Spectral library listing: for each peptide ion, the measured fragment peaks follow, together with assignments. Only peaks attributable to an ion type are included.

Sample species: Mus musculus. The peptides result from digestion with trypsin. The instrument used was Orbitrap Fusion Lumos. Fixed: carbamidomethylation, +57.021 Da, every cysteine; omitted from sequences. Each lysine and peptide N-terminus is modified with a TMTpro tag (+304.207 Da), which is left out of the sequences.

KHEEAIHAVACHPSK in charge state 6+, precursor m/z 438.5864
peak 102.0560 5 = immonium E
peak 110.0717 100 = immonium H
peak 171.1142 5 = int. AV
peak 305.2162 8 = cleaved tag
peak 318.2083 6 = y3^2+
peak 369.2648 4 = b1^2+
peak 378.2281 11 = b4^3+
peak 401.9081 9 = b5^3+
peak 451.3207 23 = y1
peak 485.2886 4 = b7^3+
peak 538.3555 17 = y2
peak 566.8341 7 = b4^2+
peak 602.3541 16 = b5^2+
peak 635.4096 12 = y3
peak 658.8947 17 = b6^2+
How sure: 99%

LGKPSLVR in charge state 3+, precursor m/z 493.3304
peak 158.0935 22 = y1-17
peak 175.1199 100 = y1
peak 305.2169 26 = cleaved tag
peak 390.3078 12 = a1
peak 418.3011 14 = b1
peak 454.3175 42 = b3^2+
peak 546.3611 24 = b5^2+
peak 554.3355 16 = y5-17
peak 571.3580 40 = y5
peak 602.9013 20 = b6^2+
How sure: 99%

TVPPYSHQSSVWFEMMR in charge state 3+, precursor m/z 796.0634
peak 110.0718 100 = immonium H
peak 120.0814 12 = immonium F
peak 136.0764 15 = immonium Y
peak 159.0922 9 = immonium W
peak 175.1199 18 = y1
peak 197.1044 7 = int. SH-28
peak 225.0999 7 = int. SH
peak 305.2171 11 = cleaved tag
peak 406.2647 26 = b1
peak 437.2045 7 = y3
peak 445.2108 8 = int. PPYS
peak 477.3400 9 = a2
peak 487.3201 7 = b2-18
peak 505.3324 74 = b2
peak 713.3177 9 = y5
peak 862.5060 5 = b5
peak 899.3888 14 = y6
peak 931.5340 9 = b6-18
peak 941.4269 10 = y15^2+
peak 949.5356 8 = b6
peak 998.4644 5 = y7
peak 1085.4978 9 = y8
peak 1172.5266 27 = y9
peak 1283.5778 7 = y10-17
peak 1300.5746 18 = y10
How sure: 99%

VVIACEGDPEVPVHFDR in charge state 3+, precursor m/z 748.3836
peak 102.0553 18 = immonium E
peak 110.0717 100 = immonium H
peak 120.0814 12 = immonium F
peak 175.1202 26 = y1
peak 199.1091 11 = int. PE-28
peak 227.1032 36 = int. PE
peak 305.2158 33 = cleaved tag
peak 376.2896 15 = a1
peak 404.2838 51 = b1
peak 503.3558 70 = b2
peak 557.2490 9 = y4-17
peak 574.2755 12 = y4
peak 616.4371 46 = b3
peak 687.4808 34 = b4
peak 770.3977 64 = y6
peak 869.4586 15 = y7
peak 1148.6068 10 = b8
How sure: 90%

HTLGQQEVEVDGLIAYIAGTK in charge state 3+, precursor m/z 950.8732
peak 136.0765 13 = immonium Y
peak 235.1094 8 = int. AY
peak 305.2168 12 = cleaved tag
peak 421.2491 15 = b5^2+
peak 442.2755 14 = b1
peak 451.3221 41 = y1
peak 485.2798 23 = b6^2+
peak 541.2902 13 = b7-17^2+
peak 549.7990 100 = b7^2+
peak 552.3711 19 = y2
peak 590.8216 8 = b8-17^2+
peak 599.3325 65 = b8^2+
peak 609.3916 56 = y3
peak 655.3423 11 = b9-17^2+
peak 656.4089 21 = b3
peak 662.4095 8 = y4-18
peak 663.8535 99 = b9^2+
peak 680.4302 51 = y4
peak 713.3983 20 = b10^2+
peak 770.9086 28 = b11^2+
peak 790.4192 8 = b12-18^2+
peak 793.5114 23 = y5
peak 799.4128 38 = b12^2+
peak 841.4907 21 = b5
peak 956.5884 12 = y6
peak 1027.6208 16 = y7
peak 1098.5964 10 = b7
peak 1197.6788 8 = b8
How sure: 99%